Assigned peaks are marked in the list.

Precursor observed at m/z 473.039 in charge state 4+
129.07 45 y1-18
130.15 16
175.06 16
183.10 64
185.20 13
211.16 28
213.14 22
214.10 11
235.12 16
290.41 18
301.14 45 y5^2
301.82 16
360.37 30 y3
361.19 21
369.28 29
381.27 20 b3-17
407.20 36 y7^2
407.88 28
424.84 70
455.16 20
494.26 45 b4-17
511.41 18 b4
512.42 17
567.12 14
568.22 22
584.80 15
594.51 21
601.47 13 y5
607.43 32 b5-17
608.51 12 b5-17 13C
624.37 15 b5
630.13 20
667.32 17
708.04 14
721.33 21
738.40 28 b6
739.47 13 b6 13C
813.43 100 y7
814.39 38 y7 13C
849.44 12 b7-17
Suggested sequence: QLRLINQPLPDLKNVK
Certainty: probable
Molecular formula: C85H149N25O23
Calculated mass: 1888.1258 Da
Share of listed intensity explained: 48%
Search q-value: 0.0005
Source protein: Microtubule-associated protein 2 (Map2, P20357)
Residues: 1660-1675
Precursor neutral mass: 1888.127 Da

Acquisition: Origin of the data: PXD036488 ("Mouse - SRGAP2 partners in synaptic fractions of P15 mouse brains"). Species: Mus musculus. Sample conditions: strain: Swiss; material: brain synaptic membrane fraction; time: postnatal day 15; extract: co-immunoprecipitation, on-bead tryptic digest. Proteins were subjected to digestion with trypsin. Instrument: Orbitrap Fusion (fragmentation by HCD). MS2 resolution: low (0.5 m/z tolerance).